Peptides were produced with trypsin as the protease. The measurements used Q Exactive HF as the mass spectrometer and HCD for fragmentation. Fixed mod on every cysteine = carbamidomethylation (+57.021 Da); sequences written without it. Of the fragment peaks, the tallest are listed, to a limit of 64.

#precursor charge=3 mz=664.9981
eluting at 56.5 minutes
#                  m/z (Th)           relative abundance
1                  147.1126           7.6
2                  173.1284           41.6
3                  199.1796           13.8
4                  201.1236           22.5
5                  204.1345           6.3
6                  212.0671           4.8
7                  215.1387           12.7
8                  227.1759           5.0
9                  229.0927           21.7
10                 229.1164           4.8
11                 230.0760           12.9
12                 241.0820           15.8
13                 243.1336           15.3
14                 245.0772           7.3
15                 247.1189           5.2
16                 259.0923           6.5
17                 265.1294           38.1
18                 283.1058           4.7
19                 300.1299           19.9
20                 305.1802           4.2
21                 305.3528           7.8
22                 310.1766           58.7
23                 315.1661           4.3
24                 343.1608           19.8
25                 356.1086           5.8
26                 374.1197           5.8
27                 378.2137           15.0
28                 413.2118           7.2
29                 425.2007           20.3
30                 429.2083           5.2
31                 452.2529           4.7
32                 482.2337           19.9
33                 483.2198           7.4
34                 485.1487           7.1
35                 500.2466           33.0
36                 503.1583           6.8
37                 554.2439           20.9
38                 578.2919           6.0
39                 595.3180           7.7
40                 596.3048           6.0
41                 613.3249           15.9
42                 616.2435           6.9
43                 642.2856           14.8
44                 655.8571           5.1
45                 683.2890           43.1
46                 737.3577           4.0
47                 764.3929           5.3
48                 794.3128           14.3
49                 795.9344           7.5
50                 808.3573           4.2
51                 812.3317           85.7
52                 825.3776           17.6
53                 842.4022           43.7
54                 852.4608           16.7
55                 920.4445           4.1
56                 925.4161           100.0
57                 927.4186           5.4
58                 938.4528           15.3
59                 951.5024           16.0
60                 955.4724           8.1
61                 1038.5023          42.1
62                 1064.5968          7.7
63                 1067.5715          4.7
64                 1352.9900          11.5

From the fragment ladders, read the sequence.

With m/z 664.9981 and charge 3+, the precursor has a neutral mass of 1991.972 Da.

The y ladder begins at 19.018 (water plus a proton) and is read from the C-terminus:
y1 147.1126: +128.0948 = K
y2 310.1766: +163.0640 = Y
y3 425.2007: +115.0241 = D
y4 554.2439: +129.0432 = E
y5 683.2890: +129.0451 = E
y6 812.3317: +129.0427 = E
y7 925.4161: +113.0844 = L/I
y8 1038.5023: +113.0862 = L/I
From the last y ion up to MH+: 954.48 = a gap that this step does not resolve

Starting from a proton (1.007), the b series reads from the N-terminus:
b2 201.1236: +200.1163 = a gap that may be L/I + S, or T + V (this step gives no order)
b3 315.1661: +114.0425 = N
b4 429.2083: +114.0422 = N
b5 500.2466: +71.0383 = A
b6 613.3249: +113.0783 = L/I
b8 842.4022: +229.0773 = a gap that may be D + N (this step gives no order)

From b 842.4022, y 1038.5023 and the neutral mass: 113.08 = L/I

Combined: (200.1163 Da)NNAL(229.0773 Da)LLLEEEDYK. These steps give only the mass of each gap. Mass does not tell L from I, so L stands for either.

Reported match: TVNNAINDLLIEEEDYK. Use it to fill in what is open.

The gap of 200.1163 is TV, calculated 200.116.
The gap of 229.0773 is ND, calculated 229.070.
The whole peptide comes to 1991.969 Da, against 1991.972 measured.

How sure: 99%
Explained peaks: 147.11 y1+, 173.13 a2+, 199.18 int(LL-CO), 201.12 b2+, 215.14 int(IE-CO), 227.18 int(LL), 229.09 int(NN), 229.12 int(DL), 230.08 int(ND), 241.08 int(EE-H2O), 243.13 int(IE), 245.08 int(ED), 259.09 int(EE), 300.13 int(NNA), 310.18 y2+, 315.17 b3+, 343.16 int(IND), 356.11 int(EED-H2O), 374.12 int(EED), 413.21 int(NNAI), 425.20 y3+, 429.21 b4+, 482.23 b5-H2O+, 483.22 b5-NH3+, 500.25 b5+, 503.16 int(EEED), 554.24 y4+, 595.32 b6-H2O+, 596.30 b6-NH3+, 613.32 b6+, 683.29 y5+, 794.31 y6-H2O+, 812.33 y6+, 825.38 b8-NH3+, 842.40 b8+, 925.42 y7+, 938.45 b9-NH3+, 1038.50 y8+